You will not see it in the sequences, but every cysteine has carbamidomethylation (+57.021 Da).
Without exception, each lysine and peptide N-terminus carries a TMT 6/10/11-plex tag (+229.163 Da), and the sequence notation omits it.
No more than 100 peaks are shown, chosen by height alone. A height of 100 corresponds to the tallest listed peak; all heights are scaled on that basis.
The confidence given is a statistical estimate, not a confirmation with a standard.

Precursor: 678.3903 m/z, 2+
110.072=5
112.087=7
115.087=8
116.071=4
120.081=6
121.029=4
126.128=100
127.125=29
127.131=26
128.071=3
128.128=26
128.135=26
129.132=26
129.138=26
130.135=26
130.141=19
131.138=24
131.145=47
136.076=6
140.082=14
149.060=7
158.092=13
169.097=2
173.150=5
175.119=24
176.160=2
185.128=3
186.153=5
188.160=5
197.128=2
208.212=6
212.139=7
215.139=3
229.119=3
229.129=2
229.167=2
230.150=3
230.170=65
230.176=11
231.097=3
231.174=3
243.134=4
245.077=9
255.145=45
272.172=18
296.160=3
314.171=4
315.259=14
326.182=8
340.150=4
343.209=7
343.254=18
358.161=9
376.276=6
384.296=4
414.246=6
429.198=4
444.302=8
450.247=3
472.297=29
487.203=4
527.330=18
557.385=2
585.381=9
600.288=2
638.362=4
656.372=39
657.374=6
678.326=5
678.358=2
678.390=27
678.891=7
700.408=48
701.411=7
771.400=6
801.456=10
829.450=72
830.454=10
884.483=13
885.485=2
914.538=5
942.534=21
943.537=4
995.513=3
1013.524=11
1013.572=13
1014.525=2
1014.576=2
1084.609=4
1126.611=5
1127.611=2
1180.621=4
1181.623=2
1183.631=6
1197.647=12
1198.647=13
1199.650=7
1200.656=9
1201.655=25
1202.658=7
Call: LEIDEIAAPR
Probability: 99%
Also possible: none close
Modifications: only the fixed ones
Measured neutral mass: 1354.766 Da
Explained peaks: 112.087 imm(R-NH3), 126.128 reporter, 127.125 reporter, 127.131 reporter, 128.128 reporter, 128.135 reporter, 129.132 reporter, 129.138 reporter, 130.135 reporter, 130.141 reporter, 131.138 reporter, 131.145 reporter, 158.092 y1-NH3, 169.097 AP internal, 175.119 y1, 185.128 IA internal, 215.139 EI-CO internal, 229.119 ID internal, 230.170 cleaved tag, 231.174 cleaved tag 13C, 243.134 EI internal, 245.077 DE internal, 255.145 y2-NH3, 272.172 y2, 296.160 EIA-H2O internal, 314.171 EIA internal, 315.259 a1, 326.182 y3-NH3, 340.150 EID-H2O internal, 343.209 y3, 343.254 b1, 358.161 EID internal, 414.246 y4, 429.198 DEIA internal, 444.302 a2, 472.297 b2, 487.203 EIDE internal, 527.330 y5, 557.385 a3, 585.381 b3, 638.362 y6-H2O, 656.372 y6, 657.374 y6 13C, 678.390 parent++, 678.891 parent++ 13C, 700.408 b4, 701.411 b4 13C, 771.400 y7, 801.456 a5, 829.450 b5, 830.454 b5 13C, 884.483 y8, 885.485 y8 13C, 914.538 a6, 942.534 b6, 943.537 b6 13C, 995.513 y9-H2O, 1013.524 y9, 1013.572 b7, 1014.525 y9 13C, 1014.576 b7 13C, 1084.609 b8

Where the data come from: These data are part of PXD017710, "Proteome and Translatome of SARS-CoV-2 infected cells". Organism(s): Homo sapiens. The sample: run type: fraction series; material: cells; fraction: 2. Digestion of the proteins employed trypsin. Instrument: Q Exactive HF, HCD.